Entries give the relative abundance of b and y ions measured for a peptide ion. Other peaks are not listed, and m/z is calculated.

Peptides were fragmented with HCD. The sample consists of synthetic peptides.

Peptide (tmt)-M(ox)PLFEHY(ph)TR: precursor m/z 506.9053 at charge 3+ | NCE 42
1045.4503 20 "y7"
932.3662 170 "y6"
863.4534 10 "b5"
785.2978 70 "y5"
734.4108 30 "b4"
656.2552 530 "y4"
587.3424 130 "b3"
571.7551 30 "y8²⁺"
519.1963 600 "y3"
474.2584 40 "b2"
466.6867 60 "y6²⁺"
393.1525 30 "y5²⁺"
377.2056 1000 "b1"
328.6312 420 "y4²⁺"
276.1666 230 "y2"
175.1190 250 "y1"

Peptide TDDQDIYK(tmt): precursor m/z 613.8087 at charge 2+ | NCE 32
1010.5356 40 "y6"
895.5087 40 "y5"
767.4501 320 "y4"
688.2784 20 "b6"
652.4232 260 "y3"
575.1943 160 "b5"
539.3391 1000 "y2"
460.1674 50 "b4"
376.2757 330 "y1"
332.1089 110 "b3"
217.0819 120 "b2"

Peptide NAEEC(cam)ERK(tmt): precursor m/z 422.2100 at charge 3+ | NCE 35
575.7899 550 "y7²⁺"
540.2713 1000 "y6²⁺"
475.7500 910 "y5²⁺"
411.2287 230 "y4²⁺"
376.2757 150 "y1"
331.2133 130 "y3²⁺"
315.1299 20 "b3"
266.6920 100 "y2²⁺"
186.0873 80 "b2"

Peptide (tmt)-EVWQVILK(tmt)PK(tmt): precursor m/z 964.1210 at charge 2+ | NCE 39
1469.9608 70 "y8"
1454.9136 130 "b8"
1283.8815 50 "y7"
1155.8229 130 "y6"
1097.6556 170 "b7"
1056.7545 220 "y5"
984.5716 260 "b6"
943.6705 220 "y4"
871.4875 420 "b5"
830.5864 210 "y3"
785.0182 50 "y9²⁺"
772.4191 550 "b4"
727.9604 200 "b8²⁺"
644.3605 220 "b3"
642.4444 50 "y7²⁺"
528.8809 50 "y5²⁺"
473.3285 1000 "y2"
458.2812 550 "b2"
376.2757 120 "y1"
359.2128 580 "b1"

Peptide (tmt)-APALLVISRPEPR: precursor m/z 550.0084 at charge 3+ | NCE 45
1179.7208 10 "y10"
1066.6367 20 "y9"
953.5527 30 "y8"
907.6178 10 "b7"
854.4843 30 "y7"
794.5338 50 "b6"
741.4002 20 "y6"
695.4653 290 "b5"
688.9268 40 "b11²⁺"
674.4090 90 "y12²⁺"
625.8826 10 "y11²⁺"
582.3813 570 "b4"
575.8791 20 "b9²⁺"
533.8220 20 "y9²⁺"
498.2671 160 "y4"
469.2972 440 "b3"
398.2601 50 "b2"
301.2073 380 "b1"
272.1717 1000 "y2"
175.1190 460 "y1"

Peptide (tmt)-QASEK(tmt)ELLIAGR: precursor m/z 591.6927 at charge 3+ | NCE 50
771.4723 100 "y7"
679.4082 30 "b8²⁺"
645.3405 420 "b4"
642.4297 330 "y6"
622.8661 160 "b7²⁺"
566.3242 770 "b6²⁺"
529.3456 200 "y5"
516.2979 290 "b3"
501.8029 290 "b5²⁺"
429.2659 330 "b2"
416.2616 240 "y4"
358.2288 730 "b1"
303.1775 300 "y3"
232.1404 220 "y2"
175.1190 1000 "y1"

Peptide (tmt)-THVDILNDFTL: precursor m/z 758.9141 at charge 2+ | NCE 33
1284.6786 20 "b9"
1137.6101 100 "b8"
1022.5832 50 "b7"
908.5403 130 "b6"
795.4562 190 "b5"
693.3668 30 "b10²⁺"
682.3721 270 "b4"
642.8429 40 "b9²⁺"
569.3087 1000 "b8²⁺"
567.3452 100 "b3"
511.7953 140 "b7²⁺"
468.2768 80 "b2"
454.7738 170 "b6²⁺"
398.2318 430 "b5²⁺"
380.2180 10 "y3"
331.2179 20 "b1"
233.1496 130 "y2"
132.1019 20 "y1"

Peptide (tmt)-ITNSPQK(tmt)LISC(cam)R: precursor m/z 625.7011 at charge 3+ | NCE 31
850.9921 353 "b11²⁺"
770.9768 235 "b10²⁺"
766.9244 1000 "y11²⁺"
727.4608 706 "b9²⁺"
716.4006 177 "y10²⁺"
670.9188 588 "b8²⁺"
659.3792 177 "y9²⁺"
648.3497 118 "y5"
645.3769 294 "b4"
615.8632 353 "y8²⁺"
614.3767 529 "b7²⁺"
558.3448 177 "b3"
535.2657 118 "y4"
444.3019 118 "b2"
422.1816 177 "y3"
343.2543 471 "b1"
175.1190 353 "y1"

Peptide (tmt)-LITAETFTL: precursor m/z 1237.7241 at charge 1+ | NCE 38
1005.5818 10 "b7"
858.5134 80 "b6"
757.4657 230 "b5"
628.4232 190 "b4"
557.3860 390 "b3"
456.3383 490 "b2"
343.2543 1000 "b1"
233.1496 10 "y2"

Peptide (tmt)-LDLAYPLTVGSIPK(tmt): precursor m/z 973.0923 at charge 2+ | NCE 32
1602.9304 33 "y13"
1487.9034 49 "y12"
1472.8562 98 "b12"
1374.8195 49 "y11"
1359.7721 82 "b11"
1303.7823 98 "y10"
1272.7401 33 "b10"
1215.7186 66 "b9"
1140.7190 394 "y9"
1116.6503 66 "b8"
1043.6663 16 "y8"
1015.6025 82 "b7"
930.5822 66 "y7"
902.5185 33 "b6"
829.5345 66 "y6"
805.4657 639 "b5"
730.4661 180 "y5"
673.4446 33 "y4"
642.4024 426 "b4"
586.4125 49 "y3"
571.3653 164 "b3"
473.3285 1000 "y2"
458.2812 246 "b2"
376.2757 33 "y1"
343.2543 66 "b1"

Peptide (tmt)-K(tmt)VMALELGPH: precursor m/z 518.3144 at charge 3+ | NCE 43
1130.7008 40 "b6"
1001.6582 30 "b5"
888.5741 60 "b4"
817.5370 40 "b3"
686.4965 20 "b2"
650.9068 60 "b8²⁺"
622.3961 70 "b7²⁺"
587.4281 50 "b1"
565.8540 850 "b6²⁺"
501.3327 640 "b5²⁺"
444.7907 1000 "b4²⁺"
423.2350 50 "y4"
409.2721 600 "b3²⁺"
343.7519 210 "b2²⁺"
310.1510 180 "y3"
294.2177 140 "b1²⁺"
253.1295 340 "y2"
156.0768 950 "y1"

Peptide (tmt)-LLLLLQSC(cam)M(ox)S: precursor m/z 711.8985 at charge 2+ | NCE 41
1010.6812 10 "b7"
923.6491 70 "b6"
795.5905 300 "b5"
682.5065 1000 "b4"
569.4224 950 "b3"
456.3383 540 "b2"
413.1159 30 "y3"
343.2543 270 "b1"
253.0853 140 "y2"

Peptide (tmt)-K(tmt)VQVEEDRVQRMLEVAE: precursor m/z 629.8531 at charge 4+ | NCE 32
673.3483 750 "y11²⁺"
643.8715 250 "b7²⁺"
615.8348 500 "y10²⁺"
586.3580 1000 "b6²⁺"
521.8367 250 "b5²⁺"
148.0604 250 "y1"